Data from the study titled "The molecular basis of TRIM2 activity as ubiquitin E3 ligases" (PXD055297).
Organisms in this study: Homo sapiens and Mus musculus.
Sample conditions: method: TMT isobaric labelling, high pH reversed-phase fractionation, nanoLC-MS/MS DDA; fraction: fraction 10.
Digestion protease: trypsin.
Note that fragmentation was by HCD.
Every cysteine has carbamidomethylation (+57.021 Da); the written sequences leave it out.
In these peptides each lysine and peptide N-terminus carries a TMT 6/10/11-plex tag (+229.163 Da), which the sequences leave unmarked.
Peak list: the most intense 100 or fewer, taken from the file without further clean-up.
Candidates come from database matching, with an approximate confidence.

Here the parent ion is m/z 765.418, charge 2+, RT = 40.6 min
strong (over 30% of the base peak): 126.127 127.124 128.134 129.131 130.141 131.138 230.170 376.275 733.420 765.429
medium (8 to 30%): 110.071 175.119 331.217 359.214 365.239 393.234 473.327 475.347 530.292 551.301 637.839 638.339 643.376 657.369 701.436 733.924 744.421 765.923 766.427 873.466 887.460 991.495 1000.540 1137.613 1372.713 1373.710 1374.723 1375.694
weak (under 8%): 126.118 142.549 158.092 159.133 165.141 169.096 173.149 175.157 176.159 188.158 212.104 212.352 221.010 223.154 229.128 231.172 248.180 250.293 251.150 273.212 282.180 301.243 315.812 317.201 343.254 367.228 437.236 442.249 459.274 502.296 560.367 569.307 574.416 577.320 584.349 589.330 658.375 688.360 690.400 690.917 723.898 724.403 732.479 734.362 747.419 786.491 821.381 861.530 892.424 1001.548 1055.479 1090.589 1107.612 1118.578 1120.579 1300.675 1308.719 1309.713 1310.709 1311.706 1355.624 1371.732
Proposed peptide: YHLTEPALSNR
How sure: strong, 95%
Modified residues: only the fixed ones
Chemical formula: C65[13C]4H109N18[15N]O20
Monoisotopic mass: 1528.8201 Da
Backbone bonds with an ion: 6 of 10
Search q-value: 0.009
Source protein: Sphingomyelin phosphodiesterase 4 (Smpd4, Q6ZPR5)
Protein positions: 735-745
Taxon: Mus musculus
Neutral mass: 1528.821 Da
Order not shown by the fragments: P6-N10
Interpreted peaks: immonium H at 110.071; reporter ion at 126.118; reporter ion at 126.127; reporter ion at 127.124; reporter ion at 128.134; reporter ion at 129.131; reporter ion at 130.141; reporter ion at 131.138; y1-NH3 at 158.092; y1 at 175.119; cleaved tag at 230.170; cleaved tag iso1 at 231.172; internal-PAL at 282.180; a1 at 365.239; b1 at 393.234; b5++ at 437.236; a2 at 502.296; b2 at 530.292; y10++ at 569.307; b3 at 643.376; y6 at 657.369; y6 iso1 at 658.375; b4 at 744.421; b5 at 873.466; y8 at 887.460; y9 at 1000.540; y9 iso1 at 1001.548; y10-NH3 at 1120.579; y10 at 1137.613